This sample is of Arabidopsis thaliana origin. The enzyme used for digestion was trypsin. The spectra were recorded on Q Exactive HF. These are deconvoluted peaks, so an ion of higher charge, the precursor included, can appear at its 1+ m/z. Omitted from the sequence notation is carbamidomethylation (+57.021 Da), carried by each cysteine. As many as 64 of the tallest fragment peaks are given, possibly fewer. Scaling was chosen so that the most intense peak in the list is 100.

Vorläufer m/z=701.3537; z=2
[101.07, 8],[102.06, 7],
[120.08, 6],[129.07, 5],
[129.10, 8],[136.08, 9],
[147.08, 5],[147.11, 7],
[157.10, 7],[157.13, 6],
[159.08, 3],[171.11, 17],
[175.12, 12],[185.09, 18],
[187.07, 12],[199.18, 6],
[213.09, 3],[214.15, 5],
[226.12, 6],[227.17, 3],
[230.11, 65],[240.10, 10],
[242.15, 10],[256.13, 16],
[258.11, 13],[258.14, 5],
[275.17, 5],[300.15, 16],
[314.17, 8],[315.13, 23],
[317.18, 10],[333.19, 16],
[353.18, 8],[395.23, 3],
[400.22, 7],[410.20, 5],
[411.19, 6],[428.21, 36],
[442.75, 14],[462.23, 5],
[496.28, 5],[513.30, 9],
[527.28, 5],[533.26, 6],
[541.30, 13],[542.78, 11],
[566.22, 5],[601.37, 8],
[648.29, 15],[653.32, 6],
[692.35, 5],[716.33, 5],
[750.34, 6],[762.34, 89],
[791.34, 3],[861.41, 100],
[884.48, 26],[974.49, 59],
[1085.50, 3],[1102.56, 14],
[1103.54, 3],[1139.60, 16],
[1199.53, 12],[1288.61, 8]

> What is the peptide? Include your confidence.
LGEQLVNS[Formyl]AEGTR
Match confidence: probable

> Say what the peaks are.
Q immonium (101.07), E immonium (102.06), internal-GT (159.08), b2 (171.11), y1 (175.12), internal-GE (187.07), internal-QL-CO (214.15), internal-EQ-CO (230.11), internal-EQ-H2O (240.10), internal-QL (242.15), internal-EQ (258.11), b3 (300.15), internal-GEQ (315.13), y3 (333.19), a4 (400.22), b4-H2O (410.20), b4-NH3 (411.19), b4 (428.21), y4 (462.23), a5 (513.30), y5 (533.26), b5 (541.30), y10-H2O²⁺ (542.78), y6 (648.29), p-H2O²⁺ (692.35), y7 (762.34), y8 (861.41), y9 (974.49), y10 (1102.56), y12 (1288.61)

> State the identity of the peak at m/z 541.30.
m/z 541.30, ion b5, the first 5 residues (LGEQL), charge 1+.

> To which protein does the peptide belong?
Dynamin-2A (DRP2A, Q9SE83), residues 323 to 335; number of other genes with the same peptide: 3.

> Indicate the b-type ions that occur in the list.
b2, b3, b4 and b5.